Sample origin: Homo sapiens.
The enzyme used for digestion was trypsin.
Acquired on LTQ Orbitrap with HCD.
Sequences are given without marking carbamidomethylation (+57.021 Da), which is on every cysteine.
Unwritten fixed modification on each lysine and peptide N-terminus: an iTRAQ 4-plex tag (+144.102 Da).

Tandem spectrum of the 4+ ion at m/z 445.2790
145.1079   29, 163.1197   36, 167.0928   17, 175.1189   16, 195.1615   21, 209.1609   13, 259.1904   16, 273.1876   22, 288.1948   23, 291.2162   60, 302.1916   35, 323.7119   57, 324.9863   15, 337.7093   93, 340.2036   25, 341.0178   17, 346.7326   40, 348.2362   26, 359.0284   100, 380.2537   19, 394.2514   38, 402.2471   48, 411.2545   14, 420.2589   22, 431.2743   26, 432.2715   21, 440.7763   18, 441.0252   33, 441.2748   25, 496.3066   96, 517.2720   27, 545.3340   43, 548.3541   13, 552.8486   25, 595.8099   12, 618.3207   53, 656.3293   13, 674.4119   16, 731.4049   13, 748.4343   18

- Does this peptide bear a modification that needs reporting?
  None.

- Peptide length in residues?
  10 residues.

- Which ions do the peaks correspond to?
  y(1)	291.22
y(2)	420.26
y(3)^2+	346.73
y(4)^2+	411.25
y(6)^2+	496.31
y(7)^2+	552.85
b(1)^2+	209.16
b(2)^2+	273.19
b(3)	674.41
b(3)^2+	337.71
b(4)^2+	394.25
y(2)-18	402.25
precursor-18^4+	440.78
precursor-17^4+	441.03
precursor-17^4+ iso1	441.27

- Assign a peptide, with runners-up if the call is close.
  KQEIVAEKEK, confident, 99%

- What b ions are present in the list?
  b1, b2, b3 and b4.